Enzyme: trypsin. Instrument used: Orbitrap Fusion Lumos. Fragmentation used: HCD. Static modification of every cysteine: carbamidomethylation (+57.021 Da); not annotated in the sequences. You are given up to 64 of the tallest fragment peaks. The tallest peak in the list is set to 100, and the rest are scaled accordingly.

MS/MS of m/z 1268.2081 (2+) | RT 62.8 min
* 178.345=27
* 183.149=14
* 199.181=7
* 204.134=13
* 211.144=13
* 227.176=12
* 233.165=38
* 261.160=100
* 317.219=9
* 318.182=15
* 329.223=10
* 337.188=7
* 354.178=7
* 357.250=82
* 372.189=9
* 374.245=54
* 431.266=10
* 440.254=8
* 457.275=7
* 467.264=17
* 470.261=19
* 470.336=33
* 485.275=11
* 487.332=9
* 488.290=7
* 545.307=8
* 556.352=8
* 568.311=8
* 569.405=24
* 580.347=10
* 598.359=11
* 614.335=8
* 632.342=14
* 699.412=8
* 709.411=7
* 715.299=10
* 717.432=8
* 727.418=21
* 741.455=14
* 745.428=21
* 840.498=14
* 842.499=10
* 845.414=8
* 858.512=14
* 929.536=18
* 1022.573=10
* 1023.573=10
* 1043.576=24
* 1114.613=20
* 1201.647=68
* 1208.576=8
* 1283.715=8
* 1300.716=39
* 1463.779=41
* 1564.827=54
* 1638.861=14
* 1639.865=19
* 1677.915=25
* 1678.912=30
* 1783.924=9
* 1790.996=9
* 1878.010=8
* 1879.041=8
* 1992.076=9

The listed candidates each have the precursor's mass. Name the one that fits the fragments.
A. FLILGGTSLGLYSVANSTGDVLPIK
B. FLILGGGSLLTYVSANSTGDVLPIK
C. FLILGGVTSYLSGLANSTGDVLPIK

Option B: FLILGGGSLLTYVSANSTGDVLPIK. Matching b and y ions: 14 for A, 20 for B and 12 for C.

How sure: secure, 99%
Interpreted peaks:
357.250 y3
470.336 y4
569.405 y5
741.455 y7
842.499 y8
929.536 y9
1043.576 y10
1114.613 y11
1201.647 y12
1300.716 y13
1463.779 y14
1564.827 y15
1677.915 y16
1790.996 y17
1992.076 y20
261.160 b2
374.245 b3
487.332 b4
745.428 b8
858.512 b9
727.418 b8-H2O
840.498 b9-H2O
233.165 a2
717.432 a8
183.149 int LP-CO
199.181 int LI-CO
211.144 int LP
227.176 int LI
372.189 int VSAN
1678.912 y16 isotope